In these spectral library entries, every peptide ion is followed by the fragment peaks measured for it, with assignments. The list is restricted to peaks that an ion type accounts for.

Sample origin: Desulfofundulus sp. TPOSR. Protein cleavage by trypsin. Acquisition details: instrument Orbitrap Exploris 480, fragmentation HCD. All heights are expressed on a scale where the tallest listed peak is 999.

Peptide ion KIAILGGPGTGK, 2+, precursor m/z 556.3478
Mz 101.108 Int 78 [a1+]
Mz 129.103 Int 980 [y1-H2O+]
Mz 130.087 Int 16 [y1-NH3+]
Mz 147.114 Int 38 [y1+]
Mz 157.135 Int 20 [internal-IA-CO]
Mz 185.130 Int 27 [internal-IA]
Mz 186.125 Int 18 [y2-H2O+]
Mz 204.135 Int 75 [y2+]
Mz 214.192 Int 54 [a2+]
Mz 224.177 Int 56 [b2-H2O+]
Mz 225.159 Int 37 [b2-NH3+]
Mz 242.188 Int 102 [b2+]
Mz 285.230 Int 34 [a3+]
Mz 295.213 Int 24 [b3-H2O+]
Mz 296.199 Int 37 [b3-NH3+]
Mz 298.215 Int 26 [internal-IAI]
Mz 305.183 Int 40 [y3+]
Mz 313.153 Int 14 [internal-GPGT]
Mz 313.224 Int 79 [b3+]
Mz 398.315 Int 106 [a4+]
Mz 409.284 Int 24 [b4-NH3+]
Mz 426.309 Int 95 [b4+]
Mz 441.247 Int 17 [y5-H2O+]
Mz 459.258 Int 146 [y5+]
Mz 498.271 Int 18 [y6-H2O+]
Mz 511.399 Int 66 [a5+]
Mz 516.280 Int 130 [y6+]
Mz 539.396 Int 71 [b5+]
Mz 547.344 Int 41 [prec-H2O++]
Mz 547.836 Int 115 [prec-NH3++]
Mz 573.302 Int 518 [y7+]
Mz 596.415 Int 16 [b6+]
Mz 653.440 Int 28 [b7+]
Mz 668.377 Int 27 [y8-H2O+]
Mz 686.386 Int 538 [y8+]
Mz 781.463 Int 16 [y9-H2O+]
Mz 799.471 Int 255 [y9+]
Mz 852.494 Int 46 [y10-H2O+]
Mz 870.508 Int 999 [y10+]
Mz 908.562 Int 21 [b10+]
Mz 947.567 Int 12 [b11-H2O+]
Mz 983.591 Int 315 [y11+]
Estimated confidence: 99%